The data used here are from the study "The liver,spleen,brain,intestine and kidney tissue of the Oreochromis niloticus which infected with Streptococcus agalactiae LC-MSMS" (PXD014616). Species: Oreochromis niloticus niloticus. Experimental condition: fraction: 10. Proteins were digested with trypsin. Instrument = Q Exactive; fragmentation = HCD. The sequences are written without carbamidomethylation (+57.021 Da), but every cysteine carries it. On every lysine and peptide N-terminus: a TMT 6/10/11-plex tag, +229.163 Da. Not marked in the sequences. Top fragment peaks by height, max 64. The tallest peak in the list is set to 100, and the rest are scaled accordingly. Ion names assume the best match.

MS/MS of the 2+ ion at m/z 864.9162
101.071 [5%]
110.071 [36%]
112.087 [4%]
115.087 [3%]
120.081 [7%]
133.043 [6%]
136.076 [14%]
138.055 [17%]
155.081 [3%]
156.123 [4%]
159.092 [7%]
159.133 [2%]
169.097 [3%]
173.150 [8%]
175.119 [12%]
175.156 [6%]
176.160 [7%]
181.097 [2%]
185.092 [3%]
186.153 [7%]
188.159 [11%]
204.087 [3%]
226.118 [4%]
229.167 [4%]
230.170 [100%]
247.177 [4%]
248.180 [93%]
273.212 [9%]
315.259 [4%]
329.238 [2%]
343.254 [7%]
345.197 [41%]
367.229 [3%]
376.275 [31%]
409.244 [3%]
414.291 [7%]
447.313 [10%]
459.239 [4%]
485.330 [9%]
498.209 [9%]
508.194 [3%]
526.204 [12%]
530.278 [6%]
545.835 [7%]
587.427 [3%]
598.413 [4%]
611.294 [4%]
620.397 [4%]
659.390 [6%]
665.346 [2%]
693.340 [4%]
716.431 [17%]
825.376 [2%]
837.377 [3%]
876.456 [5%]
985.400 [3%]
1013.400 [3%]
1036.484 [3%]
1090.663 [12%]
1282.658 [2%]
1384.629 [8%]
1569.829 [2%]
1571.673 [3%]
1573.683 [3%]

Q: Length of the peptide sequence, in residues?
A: It has 10 residues.

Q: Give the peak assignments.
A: 376.275 y1 +K, 716.431 y4 +PGW, 876.456 y5 +C, 1036.484 y6 +C, 1384.629 y9 +NAY, 345.197 b1 +N[Deamidated], 459.239 b2 +N, 530.278 b3 +A, 693.340 b4 +Y, 1013.400 b6 +CC, 665.346 a4, 985.400 a6, 133.043 imm C(cam), 136.076 imm Y, 159.092 imm W, 230.170 cleaved tag

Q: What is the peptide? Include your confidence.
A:
1) N[Deamidated]NAYCCPGWK: 99%

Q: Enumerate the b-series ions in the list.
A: b1, b2, b3, b4 and b6.